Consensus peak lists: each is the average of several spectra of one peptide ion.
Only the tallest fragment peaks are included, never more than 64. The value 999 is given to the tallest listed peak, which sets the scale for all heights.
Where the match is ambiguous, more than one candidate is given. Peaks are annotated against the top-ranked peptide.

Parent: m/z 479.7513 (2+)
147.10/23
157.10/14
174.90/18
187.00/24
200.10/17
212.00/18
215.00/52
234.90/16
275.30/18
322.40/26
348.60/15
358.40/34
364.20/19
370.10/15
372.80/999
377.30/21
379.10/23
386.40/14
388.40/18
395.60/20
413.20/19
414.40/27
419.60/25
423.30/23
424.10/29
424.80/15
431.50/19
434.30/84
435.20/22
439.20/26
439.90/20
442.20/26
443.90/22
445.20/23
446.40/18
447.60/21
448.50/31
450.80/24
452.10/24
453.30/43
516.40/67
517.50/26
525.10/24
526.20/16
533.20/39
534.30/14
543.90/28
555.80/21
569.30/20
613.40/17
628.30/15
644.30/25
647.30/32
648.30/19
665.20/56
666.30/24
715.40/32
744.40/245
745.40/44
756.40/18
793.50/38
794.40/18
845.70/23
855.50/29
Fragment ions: a2 (187.00) | b2 (215.00) | y7(2+) (372.80) | y3 (377.30) | y4 (434.30) | y4+i (435.20) | y5 (533.20) | y5+i (534.30) | y6 (647.30) | y7 (744.40) | y7+i (745.40)
Putative peptide: LTPNVGSDR (prob. 99%)
Mods: none | Protein match: Ran-specific GTPase-activating protein 1 (sbp1, Q09717) | Protein positions: 156-164 | Protein's organism: Schizosaccharomyces pombe | Order taken from the database: L1-T2, S7-R9

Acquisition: Biological source: Schizosaccharomyces pombe. The fragments were produced by CID. Expect fragment mass errors of up to 0.5 m/z.